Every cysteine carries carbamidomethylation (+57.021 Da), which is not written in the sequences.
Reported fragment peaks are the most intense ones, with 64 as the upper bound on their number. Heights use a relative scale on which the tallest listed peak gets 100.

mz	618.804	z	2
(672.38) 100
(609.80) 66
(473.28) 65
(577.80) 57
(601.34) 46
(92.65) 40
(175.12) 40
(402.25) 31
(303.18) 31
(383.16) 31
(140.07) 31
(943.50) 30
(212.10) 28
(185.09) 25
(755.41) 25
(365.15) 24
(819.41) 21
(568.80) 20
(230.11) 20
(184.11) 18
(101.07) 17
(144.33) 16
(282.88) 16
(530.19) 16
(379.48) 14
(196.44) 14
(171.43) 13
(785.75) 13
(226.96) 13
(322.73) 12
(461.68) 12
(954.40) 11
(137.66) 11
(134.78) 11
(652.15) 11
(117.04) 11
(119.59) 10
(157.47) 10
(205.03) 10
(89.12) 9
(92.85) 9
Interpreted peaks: y1 = 175.12, y2 = 303.18, y3 = 402.25, y4 = 473.28, y5 = 601.34, y6 = 672.38, y7 = 819.41, b2 = 230.11, y7-CH4SO = 755.41, y9-CH4SO = 943.50, b2-H2O = 212.10, a1 = 101.07, precursor-H2O^2 = 609.80
Ranked matches:
  QTSTM[Oxidation]AQAVQR	confident, 99%
Elemental formula: C48H85N17O19S | Explained intensity: 52% | Bonds covered: 8 of 10 | From protein: Envoplakin-like (LOC115575925, A0A671U1Y1) | Location: 829-839 | Taxon: Sparus aurata | Neutral mass: 1235.593 Da

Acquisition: Biological source: Sparus aurata. Sample conditions: material: skin mucus; treatment: hypoxia. Digest: trypsin. Mass spectrometer used: Q Exactive.